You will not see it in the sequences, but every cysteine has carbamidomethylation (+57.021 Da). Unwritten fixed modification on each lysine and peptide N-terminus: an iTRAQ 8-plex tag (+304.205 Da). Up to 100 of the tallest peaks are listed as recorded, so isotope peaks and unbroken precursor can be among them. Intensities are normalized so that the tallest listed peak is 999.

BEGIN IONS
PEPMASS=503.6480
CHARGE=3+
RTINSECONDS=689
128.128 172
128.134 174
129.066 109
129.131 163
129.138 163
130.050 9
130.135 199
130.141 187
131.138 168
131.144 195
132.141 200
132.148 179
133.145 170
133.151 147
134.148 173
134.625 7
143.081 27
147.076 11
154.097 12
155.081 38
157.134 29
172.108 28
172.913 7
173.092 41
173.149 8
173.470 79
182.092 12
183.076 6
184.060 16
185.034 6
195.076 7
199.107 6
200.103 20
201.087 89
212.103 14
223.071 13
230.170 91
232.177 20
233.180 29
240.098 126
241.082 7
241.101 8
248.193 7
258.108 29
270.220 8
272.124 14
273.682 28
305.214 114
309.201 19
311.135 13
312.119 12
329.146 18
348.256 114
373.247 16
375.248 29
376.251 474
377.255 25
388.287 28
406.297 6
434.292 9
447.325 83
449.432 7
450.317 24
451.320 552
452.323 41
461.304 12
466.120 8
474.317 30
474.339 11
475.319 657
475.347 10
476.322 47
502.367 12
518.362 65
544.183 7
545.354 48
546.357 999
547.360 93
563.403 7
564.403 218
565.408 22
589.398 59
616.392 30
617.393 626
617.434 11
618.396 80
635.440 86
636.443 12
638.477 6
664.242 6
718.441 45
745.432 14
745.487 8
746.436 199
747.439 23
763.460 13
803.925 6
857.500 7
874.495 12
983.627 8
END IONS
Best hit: AVAAEQALK, probability 99%
Molecular formula: C53[13C]14H117N17[15N]2O19; Precursor error: +2.5 ppm; Bond coverage: 8 of 8; Protein's organism: Saccharomyces cerevisiae; Neutral mass: 1507.922 Da; Stretches of unproven order: none
Ions assigned: {"546.357": "b3", "475.319": "b2", "617.393": "b4", "451.320": "y1", "376.251": "b1", "564.403": "y2", "746.436": "b5", "240.098": "internal-EQ-18", "348.256": "a1", "305.214": "whole tag", "547.360": "b3+i", "201.087": "internal-AE", "635.440": "y3", "447.325": "a2", "618.396": "b4+i", "518.362": "a3", "589.398": "a4", "476.322": "b2+i", "718.441": "a5", "452.323": "y1+i", "173.092": "internal-AE-28", "258.108": "internal-EQ", "172.108": "internal-QA-28", "143.081": "internal-AA", "377.255": "b1+i", "747.439": "b5+i", "565.408": "y2+i", "200.103": "internal-QA", "329.146": "internal-AEQ", "272.124": "internal-AAE", "311.135": "internal-AEQ-18", "636.443": "y3+i", "874.495": "b6", "617.434": "y3-18", "434.292": "y1-17", "241.101": "internal-EQ-18+i", "745.487": "y4-18", "183.076": "internal-AE-18"}

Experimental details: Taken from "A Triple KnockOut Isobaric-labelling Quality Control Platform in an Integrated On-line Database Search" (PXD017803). Species of origin: Saccharomyces cerevisiae. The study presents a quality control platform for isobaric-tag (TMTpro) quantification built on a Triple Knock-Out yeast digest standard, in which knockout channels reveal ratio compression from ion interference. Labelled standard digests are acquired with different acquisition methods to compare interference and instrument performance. Proteins were cut into peptides with trypsin. Method used for fragmentation: HCD.